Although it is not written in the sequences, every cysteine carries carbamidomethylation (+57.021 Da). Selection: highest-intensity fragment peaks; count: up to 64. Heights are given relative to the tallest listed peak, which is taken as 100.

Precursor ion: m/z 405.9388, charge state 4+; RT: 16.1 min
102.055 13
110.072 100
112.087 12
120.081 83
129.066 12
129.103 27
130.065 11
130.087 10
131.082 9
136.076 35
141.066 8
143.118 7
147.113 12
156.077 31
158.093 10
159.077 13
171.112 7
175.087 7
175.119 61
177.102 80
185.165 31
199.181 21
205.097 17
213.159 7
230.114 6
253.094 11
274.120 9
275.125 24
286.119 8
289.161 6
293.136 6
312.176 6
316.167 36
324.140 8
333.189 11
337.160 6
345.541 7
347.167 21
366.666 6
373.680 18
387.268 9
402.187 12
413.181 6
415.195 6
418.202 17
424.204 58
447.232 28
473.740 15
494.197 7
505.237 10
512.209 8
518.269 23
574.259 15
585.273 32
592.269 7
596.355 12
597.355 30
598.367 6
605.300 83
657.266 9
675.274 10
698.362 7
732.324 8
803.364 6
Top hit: SEHGTYVTDNEGRR 99%
Chemical formula: C65H101N23O26; Mass error: -1.7 ppm; Share of listed intensity explained: 33%; Bonds covered: 7 of 13; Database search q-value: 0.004; Precursor neutral mass: 1619.726 Da; Order not fixed by the main ion series: S1-T5, N10-E11, G12-R13
Matched peaks: 102.055 [Imm-E]; 110.072 [Imm-H]; 112.087 [Imm-R-NH3]; 130.087 [y3+++]; 136.076 [Imm-Y]; 158.093 [y1-NH3]; 175.119 [y1]; 316.167 [y5++]; 373.680 [y6++]; 415.195 [y7-H2O++]; 424.204 [y7++]; 473.740 [y8++]; 494.197 [b5-H2O]; 512.209 [b5]; 657.266 [b6-H2O]; 675.274 [b6]

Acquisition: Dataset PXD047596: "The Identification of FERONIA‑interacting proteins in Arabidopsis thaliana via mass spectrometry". The specimen is from Arabidopsis thaliana. The study aims to identify proteins that interact with the receptor-like kinase FERONIA in Arabidopsis thaliana. Proteins were immunoprecipitated from FER-GFP transgenic plants and compared with a GFP control pull-down by mass spectrometry. Digest: trypsin. Instrument: Q Exactive HF-X (fragmentation by HCD).